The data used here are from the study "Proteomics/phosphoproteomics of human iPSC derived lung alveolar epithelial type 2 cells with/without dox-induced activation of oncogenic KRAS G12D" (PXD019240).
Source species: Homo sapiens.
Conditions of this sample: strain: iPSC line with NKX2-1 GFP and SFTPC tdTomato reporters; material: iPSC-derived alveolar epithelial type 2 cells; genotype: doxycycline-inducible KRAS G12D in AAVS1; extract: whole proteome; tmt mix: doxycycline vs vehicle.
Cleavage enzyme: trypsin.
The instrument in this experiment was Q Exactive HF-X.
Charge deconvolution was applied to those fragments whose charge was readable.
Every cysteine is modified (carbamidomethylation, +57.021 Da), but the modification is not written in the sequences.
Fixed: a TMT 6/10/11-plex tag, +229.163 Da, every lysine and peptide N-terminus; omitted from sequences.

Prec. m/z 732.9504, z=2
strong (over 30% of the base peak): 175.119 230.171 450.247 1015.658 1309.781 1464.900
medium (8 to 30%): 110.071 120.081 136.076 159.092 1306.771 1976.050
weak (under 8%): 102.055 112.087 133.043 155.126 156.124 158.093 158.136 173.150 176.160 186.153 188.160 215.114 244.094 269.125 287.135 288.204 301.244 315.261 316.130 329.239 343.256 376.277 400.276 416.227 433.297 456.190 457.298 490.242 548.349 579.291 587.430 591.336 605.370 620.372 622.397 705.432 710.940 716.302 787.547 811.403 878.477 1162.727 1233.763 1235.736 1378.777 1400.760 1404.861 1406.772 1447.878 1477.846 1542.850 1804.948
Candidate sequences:
1) KVTIDFAGR | 0.99
Molecular formula: C61[13C]8H115N15[15N]2O17
Precursor error: -0.2 ppm
Intensity explained: 54%
Bonds covered: 6 of 8
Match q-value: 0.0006
Protein match: Activating signal cointegrator 1 (TRIP4, Q15650)
Residues: 325-333
Annotated peaks:
112.087,imm(R-NH3)
120.081,imm(F)
158.093,y1-NH3
175.119,y1
215.114,y2-NH3
230.171,cleaved tag
450.247,y4
587.430,b1
787.547,b3
878.477,y8
1015.658,b5
1162.727,b6
1233.763,b7
1464.900,prec